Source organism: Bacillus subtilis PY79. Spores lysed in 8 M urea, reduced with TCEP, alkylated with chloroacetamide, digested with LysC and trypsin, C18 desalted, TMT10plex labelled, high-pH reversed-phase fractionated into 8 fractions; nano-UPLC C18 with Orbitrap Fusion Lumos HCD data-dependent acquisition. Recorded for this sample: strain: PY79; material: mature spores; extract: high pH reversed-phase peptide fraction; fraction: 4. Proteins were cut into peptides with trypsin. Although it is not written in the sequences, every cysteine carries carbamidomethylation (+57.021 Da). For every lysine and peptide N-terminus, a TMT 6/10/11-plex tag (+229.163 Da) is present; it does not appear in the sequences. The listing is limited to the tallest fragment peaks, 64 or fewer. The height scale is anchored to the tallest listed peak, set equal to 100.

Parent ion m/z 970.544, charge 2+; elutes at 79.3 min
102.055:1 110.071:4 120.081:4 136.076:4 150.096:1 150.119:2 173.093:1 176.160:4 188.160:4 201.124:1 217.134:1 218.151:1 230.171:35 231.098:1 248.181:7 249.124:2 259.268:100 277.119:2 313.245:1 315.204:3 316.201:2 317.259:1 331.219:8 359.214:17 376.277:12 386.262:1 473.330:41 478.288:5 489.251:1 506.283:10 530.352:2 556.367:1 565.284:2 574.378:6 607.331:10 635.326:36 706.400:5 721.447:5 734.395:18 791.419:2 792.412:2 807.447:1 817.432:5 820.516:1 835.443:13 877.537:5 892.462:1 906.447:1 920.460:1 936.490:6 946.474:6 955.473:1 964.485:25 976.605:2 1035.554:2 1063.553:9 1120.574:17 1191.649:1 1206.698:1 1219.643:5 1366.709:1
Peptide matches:
1. EFEVTEVGVFTPK	99%
Modifications: only the fixed ones | Theoretical neutral mass: 1939.0708 Da | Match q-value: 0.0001 | Source protein: Elongation factor 4 (lepA, P37949) | Position in protein: 241-253 | Observed mass: 1939.073 Da | Order not fixed by the main ion series: none
Fragment annotation: y1+ (376.277); y2+ (473.330); y3+ (574.378); y4+ (721.447); y5+ (820.516); y6+ (877.537); y7+ (976.605); y9+ (1206.698); b1+ (359.214); b2+ (506.283); b3+ (635.326); b4+ (734.395); b5+ (835.443); b6+ (964.485); b7+ (1063.553); b8+ (1120.574); b9+ (1219.643); b10+ (1366.709); y3-H2O+ (556.367); b5-H2O+ (817.432); b6-H2O+ (946.474); a1+ (331.219); a2+ (478.288); a3+ (607.331); a4+ (706.400); a5+ (807.447); a6+ (936.490); a7+ (1035.554); a9+ (1191.649); int VT (201.124); int TE (231.098); int FT (249.124); int FE (277.119); immonium E (102.055); immonium F (120.081); cleaved tag (230.171)